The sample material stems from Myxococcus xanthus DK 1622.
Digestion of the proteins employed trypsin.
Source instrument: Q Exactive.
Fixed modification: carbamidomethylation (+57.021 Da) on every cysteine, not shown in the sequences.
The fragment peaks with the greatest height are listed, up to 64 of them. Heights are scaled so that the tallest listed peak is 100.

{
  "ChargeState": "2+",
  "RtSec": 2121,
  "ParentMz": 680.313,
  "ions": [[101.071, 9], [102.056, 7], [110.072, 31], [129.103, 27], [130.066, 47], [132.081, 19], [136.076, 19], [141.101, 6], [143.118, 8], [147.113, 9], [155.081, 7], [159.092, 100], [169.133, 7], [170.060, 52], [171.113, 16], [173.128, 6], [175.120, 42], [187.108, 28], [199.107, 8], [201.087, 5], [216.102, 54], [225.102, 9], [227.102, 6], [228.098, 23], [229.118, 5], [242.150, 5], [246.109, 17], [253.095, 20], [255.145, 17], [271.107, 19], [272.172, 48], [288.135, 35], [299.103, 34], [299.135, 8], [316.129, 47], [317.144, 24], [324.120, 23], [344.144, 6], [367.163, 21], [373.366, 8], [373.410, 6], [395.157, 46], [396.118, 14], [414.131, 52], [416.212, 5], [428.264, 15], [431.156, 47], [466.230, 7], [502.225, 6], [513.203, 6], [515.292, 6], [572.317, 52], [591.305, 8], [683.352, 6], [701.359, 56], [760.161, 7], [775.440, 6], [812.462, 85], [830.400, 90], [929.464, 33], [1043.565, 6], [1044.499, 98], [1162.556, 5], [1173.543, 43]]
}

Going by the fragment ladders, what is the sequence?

In neutral form, the 2+ precursor at m/z 680.313 has a mass of 1358.611 Da.

From the C-terminus, the y series, with water plus one proton (19.018) as its origin:
y1 175.120: +156.102 = R
y2 272.172: +97.052 = P
y(n) 428.264: +156.092 = perhaps R, or G + V (order unknown)
y(n) 515.292: +87.028 = S
y(n) 572.317: +57.025 = G
y(n) 701.359: +129.042 = E
y(n) 830.400: +129.041 = E
y(n) 929.464: +99.064 = V
y(n) 1044.499: +115.035 = D
y(n) 1173.543: +129.044 = E
How far from the last y ion to MH+? 186.08 = W

b ladder, read from the N-terminal end, beginning with a proton (1.007):
b2 316.129: +315.122 = perhaps E + W (order unknown)
b3 431.156: +115.027 = D

These steps get as far as WEDVEEGS<gap 156.092>PR, leaving the gaps open.

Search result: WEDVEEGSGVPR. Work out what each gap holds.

GV weighs 156.090, for the gap of 156.092.
Its calculated mass is 1358.610 Da, and the precursor gives 1358.611.

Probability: 0.99
Fragment assignments:
immonium E	102.06
immonium W	159.09
y1	175.12
internal VE	229.12
y2-NH3	255.15
y2	272.17
a2	288.14
b2	316.13
internal EDV	344.14
y4	428.26
b3	431.16
y5	515.29
y6	572.32
y7-H2O	683.35
y7	701.36
y8	830.40
y9	929.46
y10	1044.50
y11	1173.54